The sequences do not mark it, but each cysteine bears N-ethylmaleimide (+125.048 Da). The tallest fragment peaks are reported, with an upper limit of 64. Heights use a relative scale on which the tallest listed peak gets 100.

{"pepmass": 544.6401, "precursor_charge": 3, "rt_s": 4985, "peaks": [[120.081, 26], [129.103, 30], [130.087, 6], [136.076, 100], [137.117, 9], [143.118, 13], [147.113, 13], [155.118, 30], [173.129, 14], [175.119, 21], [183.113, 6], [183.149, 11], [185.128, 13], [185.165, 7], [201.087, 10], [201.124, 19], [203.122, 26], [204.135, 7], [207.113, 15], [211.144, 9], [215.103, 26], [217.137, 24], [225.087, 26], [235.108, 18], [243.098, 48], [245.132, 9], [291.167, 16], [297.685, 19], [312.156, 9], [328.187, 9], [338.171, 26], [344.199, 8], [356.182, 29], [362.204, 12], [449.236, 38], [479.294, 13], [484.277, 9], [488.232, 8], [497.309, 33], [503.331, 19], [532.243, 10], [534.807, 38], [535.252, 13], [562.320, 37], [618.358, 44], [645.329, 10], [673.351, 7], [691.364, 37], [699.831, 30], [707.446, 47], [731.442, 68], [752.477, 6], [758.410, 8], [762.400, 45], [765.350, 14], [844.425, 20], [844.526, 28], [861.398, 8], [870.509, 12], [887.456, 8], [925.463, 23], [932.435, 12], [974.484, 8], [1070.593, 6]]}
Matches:
1. GTKPLPLYAEISASGK [99%]
PTMs: none
Elemental formula: C74H122N18O23
Monoisotopic mass: 1630.8930 Da
Precursor mass error: +3.3 ppm
Intensity explained: 38%
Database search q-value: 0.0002
Protein match: GH05406p (mRpS30, Q9VXP3)
Location: 410-425
Protein's organism: Drosophila melanogaster
Fragment matches: y1-H2O (129.10), y1-NH3 (130.09), immonium Y (136.08), y1 (147.11), y2 (204.14), y3 (291.17), b6 2+ (297.69), y4 (362.20), y5 (449.24), b5-H2O (479.29), b5 (497.31), y6 (562.32), y7-H2O (673.35), y7 (691.36), b7 (707.45), y8 (762.40), b8 (870.51), y9 (925.46), b10 (1070.59)

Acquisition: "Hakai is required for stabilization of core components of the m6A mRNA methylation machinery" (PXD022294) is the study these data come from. Species sampled: Drosophila melanogaster. Recorded for this sample: strain: S2R+; material: cells; silac mix: Hakai knockdown (heavy) vs lacZ control knockdown (light), forward. Protein cleavage by trypsin. The measurements used Q Exactive Plus as the mass spectrometer and HCD for fragmentation.